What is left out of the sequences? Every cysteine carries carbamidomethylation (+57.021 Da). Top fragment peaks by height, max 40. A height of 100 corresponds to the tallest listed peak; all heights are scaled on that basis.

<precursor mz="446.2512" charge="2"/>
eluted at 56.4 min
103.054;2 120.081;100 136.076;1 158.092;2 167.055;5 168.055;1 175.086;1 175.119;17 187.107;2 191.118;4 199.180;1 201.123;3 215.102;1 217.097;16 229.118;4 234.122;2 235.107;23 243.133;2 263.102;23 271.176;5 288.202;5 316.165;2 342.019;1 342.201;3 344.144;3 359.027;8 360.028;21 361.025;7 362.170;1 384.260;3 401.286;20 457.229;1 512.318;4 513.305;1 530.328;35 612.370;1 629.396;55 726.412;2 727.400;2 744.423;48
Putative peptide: FDVELLR [near certain, 99%]
Modifications: none
Elemental formula: C41H66N10O12
Calculated mass: 890.4862 Da
Intensity explained: 83%
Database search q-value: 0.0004
Protein match: peptidylprolyl isomerase (LOC116296133, A0A6P8HX91)
What each peak is: {"120.081": "imm. F", "158.092": "y1-NH3", "175.119": "y1", "187.107": "int. DV-CO", "201.123": "int. VE-CO", "215.102": "int. DV", "229.118": "int. VE", "235.107": "a2", "243.133": "int. EL", "263.102": "b2", "271.176": "y2-NH3", "288.202": "y2", "342.201": "int. VEL", "344.144": "int. DVE", "362.170": "b3", "384.260": "y3-NH3", "401.286": "y3", "457.229": "int. DVEL", "512.318": "y4-H2O", "513.305": "y4-NH3", "530.328": "y4", "612.370": "y5-NH3", "629.396": "y5", "726.412": "y6-H2O", "727.400": "y6-NH3", "744.423": "y6"}

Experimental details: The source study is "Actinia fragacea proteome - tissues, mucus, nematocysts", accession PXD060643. The origin of the sample is Actinia fragacea. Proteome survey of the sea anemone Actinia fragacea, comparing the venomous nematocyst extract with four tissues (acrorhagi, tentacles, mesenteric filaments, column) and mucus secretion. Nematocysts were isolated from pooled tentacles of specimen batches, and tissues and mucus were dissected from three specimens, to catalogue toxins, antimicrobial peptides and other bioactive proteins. Proteolysis: trypsin. Measured on Q Exactive HF.